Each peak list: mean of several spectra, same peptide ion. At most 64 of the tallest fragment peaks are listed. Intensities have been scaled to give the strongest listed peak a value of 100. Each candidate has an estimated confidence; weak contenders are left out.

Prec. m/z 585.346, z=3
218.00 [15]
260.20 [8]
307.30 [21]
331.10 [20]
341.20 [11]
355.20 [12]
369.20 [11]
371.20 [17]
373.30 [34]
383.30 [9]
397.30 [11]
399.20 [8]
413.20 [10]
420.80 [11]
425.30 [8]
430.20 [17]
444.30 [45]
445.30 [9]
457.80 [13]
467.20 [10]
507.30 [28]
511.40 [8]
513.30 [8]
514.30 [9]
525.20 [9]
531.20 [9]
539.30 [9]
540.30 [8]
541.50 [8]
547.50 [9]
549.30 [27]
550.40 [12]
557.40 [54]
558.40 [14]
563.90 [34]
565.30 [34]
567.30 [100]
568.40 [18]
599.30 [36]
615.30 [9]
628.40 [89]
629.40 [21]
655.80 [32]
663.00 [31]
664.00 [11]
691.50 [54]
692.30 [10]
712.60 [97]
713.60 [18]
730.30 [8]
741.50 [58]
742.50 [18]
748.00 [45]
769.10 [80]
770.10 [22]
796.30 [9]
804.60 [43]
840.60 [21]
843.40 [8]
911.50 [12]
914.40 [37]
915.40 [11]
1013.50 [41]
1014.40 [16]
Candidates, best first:
1. GC[+57.0215]IVGQDLAVLALAIIK | 99%
PTMs: carbamidomethylation on C2
Monoisotopic mass: 1753.0172 Da
Intensity explained: 71%
Bonds covered: 14 of 16
Ions assigned: 218.00: b2; 260.20: y2; 331.10: b3; 371.20: y7(2+); 373.30: y3; 413.20: b8-H2O(2+) or b4-NH3; 420.80: y8(2+); 430.20: b4; 444.30: y4; 445.30: y4 iso1; 457.80: b9(2+); 507.30: b10(2+); 513.30: y10(2+); 557.40: y5; 558.40: y5 iso1; 563.90: b11(2+); 599.30: b12(2+); 615.30: b6; 628.40: y6; 629.40: y6 iso1; 655.80: b13(2+); 663.00: y13(2+); 691.50: b14(2+); 712.60: y14(2+); 730.30: b7; 741.50: y7; 742.50: y7 iso1; 748.00: b15(2+); 769.10: y15(2+); 804.60: b16(2+); 840.60: y8; 843.40: b8; 914.40: b9; 915.40: b9 iso1; 1013.50: b10; 1014.40: b10 iso1

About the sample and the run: The sample is from Schizosaccharomyces pombe. Frag. method: CID. Expect fragment mass errors of up to 0.5 m/z.